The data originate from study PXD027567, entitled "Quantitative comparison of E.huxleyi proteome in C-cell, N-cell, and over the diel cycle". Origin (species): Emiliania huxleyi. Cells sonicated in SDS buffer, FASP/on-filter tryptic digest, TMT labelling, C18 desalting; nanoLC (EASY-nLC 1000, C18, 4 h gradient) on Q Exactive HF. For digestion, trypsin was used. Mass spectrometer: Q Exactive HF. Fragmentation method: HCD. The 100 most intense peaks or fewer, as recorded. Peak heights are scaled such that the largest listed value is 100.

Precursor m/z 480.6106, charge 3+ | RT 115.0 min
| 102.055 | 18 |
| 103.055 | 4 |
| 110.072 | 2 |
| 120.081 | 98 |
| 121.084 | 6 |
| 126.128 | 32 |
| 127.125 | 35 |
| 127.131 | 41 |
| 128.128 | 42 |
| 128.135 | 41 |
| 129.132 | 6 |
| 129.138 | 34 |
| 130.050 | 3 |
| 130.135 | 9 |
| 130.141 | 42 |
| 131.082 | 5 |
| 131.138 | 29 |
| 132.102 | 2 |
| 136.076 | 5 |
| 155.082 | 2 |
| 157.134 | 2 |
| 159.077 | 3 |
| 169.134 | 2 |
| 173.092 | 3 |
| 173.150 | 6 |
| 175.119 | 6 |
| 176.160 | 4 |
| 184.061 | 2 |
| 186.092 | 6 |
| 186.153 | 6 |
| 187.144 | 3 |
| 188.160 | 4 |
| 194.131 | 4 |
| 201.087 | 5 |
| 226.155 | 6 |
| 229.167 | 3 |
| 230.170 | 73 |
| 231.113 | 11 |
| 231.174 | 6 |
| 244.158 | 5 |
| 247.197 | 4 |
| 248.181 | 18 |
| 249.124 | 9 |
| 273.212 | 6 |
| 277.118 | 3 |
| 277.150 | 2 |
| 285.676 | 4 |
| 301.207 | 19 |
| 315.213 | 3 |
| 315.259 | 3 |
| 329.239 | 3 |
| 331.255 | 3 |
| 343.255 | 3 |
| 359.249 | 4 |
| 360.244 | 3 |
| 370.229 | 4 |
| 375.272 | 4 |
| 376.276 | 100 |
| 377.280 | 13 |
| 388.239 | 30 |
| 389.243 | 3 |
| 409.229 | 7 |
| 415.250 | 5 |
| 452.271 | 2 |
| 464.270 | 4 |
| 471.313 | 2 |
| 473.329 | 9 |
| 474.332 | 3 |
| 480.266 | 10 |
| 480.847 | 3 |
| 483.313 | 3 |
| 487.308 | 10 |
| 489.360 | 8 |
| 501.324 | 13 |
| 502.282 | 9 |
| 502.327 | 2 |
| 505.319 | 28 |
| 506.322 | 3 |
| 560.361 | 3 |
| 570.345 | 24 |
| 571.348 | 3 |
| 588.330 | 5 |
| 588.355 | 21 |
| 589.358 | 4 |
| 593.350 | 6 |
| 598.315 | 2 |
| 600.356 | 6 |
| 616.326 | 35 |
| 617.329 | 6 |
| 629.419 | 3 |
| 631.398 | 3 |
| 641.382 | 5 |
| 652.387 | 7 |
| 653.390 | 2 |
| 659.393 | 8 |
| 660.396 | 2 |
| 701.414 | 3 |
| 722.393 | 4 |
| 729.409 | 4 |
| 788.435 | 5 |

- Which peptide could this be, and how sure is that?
    [+229.1629]-ASISAEFEK[+229.1629] [confident]

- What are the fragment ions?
  * 102.06 = imm E
* 120.08 = imm F
* 121.08 = imm F isotope
* 126.13 = reporter
* 127.13 = reporter
* 127.13 = reporter
* 128.13 = reporter
* 128.14 = reporter
* 129.13 = reporter
* 129.14 = reporter
* 130.14 = reporter
* 130.14 = reporter
* 131.08 = internal SA-CO
* 131.14 = reporter
* 159.08 = internal SA
* 173.09 = internal AE-CO
* 201.09 = internal AE
* 230.17 = tag ion
* 231.17 = tag ion isotope
* 244.16 = y(2)-H2O++
* 249.12 = internal EF-CO
* 273.21 = a(1)+
* 277.12 = internal EF
* 301.21 = b(1)+
* 359.25 = y(1)-NH3+
* 360.24 = a(2)+
* 370.23 = b(2)-H2O+
* 376.28 = y(1)+
* 377.28 = y(1)+ isotope
* 388.24 = b(2)+
* 389.24 = b(2)+ isotope
* 473.33 = a(3)+
* 474.33 = a(3)+ isotope
* 483.31 = b(3)-H2O+
* 487.31 = y(2)-H2O+
* 501.32 = b(3)+
* 502.33 = b(3)+ isotope
* 505.32 = y(2)+
* 506.32 = y(2)+ isotope
* 560.36 = a(4)+
* 570.35 = b(4)-H2O+
* 571.35 = b(4)-H2O+ isotope
* 588.36 = b(4)+
* 589.36 = b(4)+ isotope
* 631.40 = a(5)+
* 641.38 = b(5)-H2O+
* 652.39 = y(3)+
* 653.39 = y(3)+ isotope
* 659.39 = b(5)+
* 660.40 = b(5)+ isotope
* 788.44 = b(6)+

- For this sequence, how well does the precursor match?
  Theoretical m/z = 480.6097, thus error = +1.8 ppm.

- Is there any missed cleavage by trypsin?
  Zero missed sites.

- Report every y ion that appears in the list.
  y1, y2 and y3.

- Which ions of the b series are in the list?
  b1, b2, b3, b4, b5 and b6.